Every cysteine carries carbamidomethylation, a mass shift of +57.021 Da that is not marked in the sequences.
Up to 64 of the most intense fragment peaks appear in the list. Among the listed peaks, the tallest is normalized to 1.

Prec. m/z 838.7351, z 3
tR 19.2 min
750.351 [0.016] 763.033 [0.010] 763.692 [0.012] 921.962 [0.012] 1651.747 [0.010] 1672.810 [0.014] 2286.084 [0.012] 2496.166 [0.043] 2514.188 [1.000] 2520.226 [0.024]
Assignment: LDADQEAVYHCLVHIASGDSSVK, possible, 60%
Observed mass: 2513.183 Da
Marked peaks: 2514.19: p, 1672.81: y15, 2286.08: y21, 921.96: y17^2, 1651.75: b14

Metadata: The sample was taken from Akkermansia muciniphila ATCC BAA-835. Digestion was done with trypsin. Tandem mass spectra were obtained on timsTOF Pro.